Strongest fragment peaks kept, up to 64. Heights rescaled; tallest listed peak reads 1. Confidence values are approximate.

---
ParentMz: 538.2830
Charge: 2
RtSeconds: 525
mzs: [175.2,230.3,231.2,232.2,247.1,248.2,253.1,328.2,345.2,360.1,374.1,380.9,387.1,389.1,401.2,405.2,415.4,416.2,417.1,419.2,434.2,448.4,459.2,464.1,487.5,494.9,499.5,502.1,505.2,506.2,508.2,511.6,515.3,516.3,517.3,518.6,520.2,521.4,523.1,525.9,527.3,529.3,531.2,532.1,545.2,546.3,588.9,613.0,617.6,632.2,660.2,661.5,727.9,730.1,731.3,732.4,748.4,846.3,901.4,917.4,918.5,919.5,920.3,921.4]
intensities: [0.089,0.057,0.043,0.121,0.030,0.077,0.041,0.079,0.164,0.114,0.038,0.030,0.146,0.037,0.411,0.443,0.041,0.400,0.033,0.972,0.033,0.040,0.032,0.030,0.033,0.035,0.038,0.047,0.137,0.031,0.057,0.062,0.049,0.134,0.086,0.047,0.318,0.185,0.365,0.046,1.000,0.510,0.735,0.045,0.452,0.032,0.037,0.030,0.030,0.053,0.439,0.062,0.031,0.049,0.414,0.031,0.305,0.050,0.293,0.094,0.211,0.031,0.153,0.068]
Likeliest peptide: (+229.16)-DADEAK(+42.01)R
Assignment confidence: 0.99
Molecular formula: C41[13C]4H75N12[15N]O17; Monoisotopic mass: 1074.5508 Da; Matched intensity: 36%; Backbone bonds with an ion: 5 of 6; Protein's organism: Homo sapiens
Fragment assignments: 531.2 [b3], 529.3 [parent-H2O(2+)], 545.2 [y4], 660.2 [y5], 731.3 [y6], 416.2 [y3], 901.4 [b6], 345.2 [b1 or y2], 175.2 [y1], 328.2 [y2-NH3], 532.1 [b3+i], 417.1 [y3+i], 546.3 [y4+i], 732.4 [y6+i]

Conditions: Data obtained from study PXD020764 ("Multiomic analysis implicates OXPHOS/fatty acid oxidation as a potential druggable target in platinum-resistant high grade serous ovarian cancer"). Sample: Homo sapiens. Sample details: material: cells; health: high grade serous ovarian cancer; extract: acetyl-lysine peptide enrichment (acetylome); multiplexed conditions: cell line pairs (platinum-sensitive and resistant), carboplatin 8 h, 24 h or vehicle, plus bridge channel. The proteins underwent trypsin digestion. Spectra were acquired by CID fragmentation; the instrument was Orbitrap Fusion. Low-resolution MS/MS; allow 0.5 m/z on fragment masses.